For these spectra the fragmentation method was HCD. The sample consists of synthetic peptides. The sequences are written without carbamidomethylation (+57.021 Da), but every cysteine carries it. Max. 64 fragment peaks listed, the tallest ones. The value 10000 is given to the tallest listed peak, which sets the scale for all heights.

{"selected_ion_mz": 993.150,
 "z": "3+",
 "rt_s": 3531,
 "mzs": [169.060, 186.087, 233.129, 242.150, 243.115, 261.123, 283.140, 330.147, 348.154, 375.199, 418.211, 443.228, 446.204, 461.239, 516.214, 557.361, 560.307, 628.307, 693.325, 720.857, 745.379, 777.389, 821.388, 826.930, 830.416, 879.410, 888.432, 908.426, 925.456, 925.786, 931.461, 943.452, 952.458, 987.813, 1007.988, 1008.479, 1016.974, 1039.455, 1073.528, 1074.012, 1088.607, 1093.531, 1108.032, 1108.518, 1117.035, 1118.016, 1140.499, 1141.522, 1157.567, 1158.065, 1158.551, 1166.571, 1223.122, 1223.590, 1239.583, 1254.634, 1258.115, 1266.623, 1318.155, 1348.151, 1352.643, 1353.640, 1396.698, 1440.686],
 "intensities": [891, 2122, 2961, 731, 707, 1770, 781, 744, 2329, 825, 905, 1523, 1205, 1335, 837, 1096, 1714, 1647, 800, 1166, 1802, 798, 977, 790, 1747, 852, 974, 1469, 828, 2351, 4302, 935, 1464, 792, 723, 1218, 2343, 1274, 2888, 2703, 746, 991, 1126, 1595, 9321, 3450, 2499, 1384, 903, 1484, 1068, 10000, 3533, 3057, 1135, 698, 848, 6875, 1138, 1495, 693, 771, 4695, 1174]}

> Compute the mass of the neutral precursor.
2976.428 Da, i.e. (m/z − 1.00728) × 3.

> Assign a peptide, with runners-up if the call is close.
ANPYSIVSLEEDGLHLVTMSGANGFGNGK (prob. 99%)

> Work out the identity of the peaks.
375.199 -> y4, 693.325 -> y7, 821.388 -> y9, 908.426 -> y10, 1039.455 -> y11, 1140.499 -> y12, 1239.583 -> y13, 1352.643 -> y14, 830.416 -> y17^2+, 952.458 -> y19^2+, 1016.974 -> y20^2+, 1073.528 -> y21^2+, 1117.035 -> y22^2+, 1166.571 -> y23^2+, 1223.122 -> y24^2+, 1266.623 -> y25^2+, 1348.151 -> y26^2+, 1396.698 -> y27^2+, 931.461 -> y27^3+, 186.087 -> b2, 283.140 -> b3, 446.204 -> b4, 745.379 -> b7, 879.410 -> y18-17^2+, 943.452 -> y19-18^2+, 1007.988 -> y20-18^2+, 1008.479 -> y20-17^2+, 1108.032 -> y22-18^2+, 1108.518 -> y22-17^2+, 1157.567 -> y23-18^2+, 1158.065 -> y23-17^2+, 1258.115 -> y25-17^2+, 169.060 -> b2-17, 516.214 -> b5-17, 628.307 -> b6-18, 418.211 -> a4, 233.129 -> int(PY-28), 261.123 -> int(PY), 330.147 -> int(PYS-18), 348.154 -> int(PYS), 461.239 -> int(PYSI), 560.307 -> int(PYSIV), 1353.640 -> y14 isotope